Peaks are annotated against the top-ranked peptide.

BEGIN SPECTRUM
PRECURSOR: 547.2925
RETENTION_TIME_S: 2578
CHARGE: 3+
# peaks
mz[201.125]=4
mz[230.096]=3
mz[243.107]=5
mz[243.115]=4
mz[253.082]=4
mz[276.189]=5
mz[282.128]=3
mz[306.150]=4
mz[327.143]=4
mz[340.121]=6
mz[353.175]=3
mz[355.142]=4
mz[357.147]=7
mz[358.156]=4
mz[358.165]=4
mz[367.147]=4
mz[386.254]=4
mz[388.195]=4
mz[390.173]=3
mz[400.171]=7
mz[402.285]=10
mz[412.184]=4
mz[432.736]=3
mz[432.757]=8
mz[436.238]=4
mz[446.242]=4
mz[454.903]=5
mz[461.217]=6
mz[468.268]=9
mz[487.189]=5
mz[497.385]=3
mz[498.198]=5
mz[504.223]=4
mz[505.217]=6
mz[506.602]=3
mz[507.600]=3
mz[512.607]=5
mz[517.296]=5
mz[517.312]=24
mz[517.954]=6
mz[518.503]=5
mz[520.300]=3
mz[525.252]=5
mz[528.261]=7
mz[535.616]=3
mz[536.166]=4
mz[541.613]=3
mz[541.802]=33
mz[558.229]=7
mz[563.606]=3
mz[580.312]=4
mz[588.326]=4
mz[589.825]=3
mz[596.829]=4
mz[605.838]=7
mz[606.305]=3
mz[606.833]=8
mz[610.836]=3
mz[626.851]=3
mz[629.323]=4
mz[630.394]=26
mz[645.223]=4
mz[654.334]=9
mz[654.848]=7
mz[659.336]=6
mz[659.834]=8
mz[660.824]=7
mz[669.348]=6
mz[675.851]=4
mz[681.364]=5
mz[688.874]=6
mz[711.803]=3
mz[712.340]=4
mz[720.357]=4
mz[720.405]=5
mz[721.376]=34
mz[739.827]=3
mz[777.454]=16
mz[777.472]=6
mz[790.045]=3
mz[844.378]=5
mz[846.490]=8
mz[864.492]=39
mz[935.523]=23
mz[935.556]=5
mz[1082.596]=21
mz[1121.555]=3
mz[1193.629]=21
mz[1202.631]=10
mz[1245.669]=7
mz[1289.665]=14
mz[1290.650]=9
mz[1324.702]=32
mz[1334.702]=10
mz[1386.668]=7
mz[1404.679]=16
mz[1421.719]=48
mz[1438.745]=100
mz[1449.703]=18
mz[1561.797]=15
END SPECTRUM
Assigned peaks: 402.285 y(3) +KVR, 517.312 y(4) +D, 630.394 y(5) +I, 777.454 y(6) +F, 864.492 y(7) +S, 432.757 y(7)++, 935.523 y(8) +A, 468.268 y(8)++, 1082.596 y(9) +F, 541.802 y(9)++, 605.838 y(10)++ +Q, 1324.702 y(11) +N, 1438.745 y(12) +N, 201.125 b(2) +SL, 846.490 y(7)-H2O, 1193.629 y(10)-NH3, 596.829 y(10)-H2O++, 654.334 y(11)-NH3++, 1421.719 y(12)-NH3, 412.184 b(4)-NH3, 844.378 b(8)-H2O, 243.107 internal NQ, 461.217 internal NQFA, 504.223 internal NNQF
Leading candidate: SLNNQFASFIDKVR selected as M+1
Estimated confidence: 90%
Modifications: none
Explained intensity: 51%
Bonds covered: 10 of 13

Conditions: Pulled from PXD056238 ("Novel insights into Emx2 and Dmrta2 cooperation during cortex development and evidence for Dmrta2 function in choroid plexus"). Taxonomy: Mus musculus. Mouse embryonic cortex was used for RIME (endogenous immunoprecipitation and mass spectrometry) to identify interaction partners of the transcription factor Emx2. The design likely compares wild-type samples against control immunoprecipitation. The digest was prepared with trypsin. Spectra were acquired on timsTOF Pro.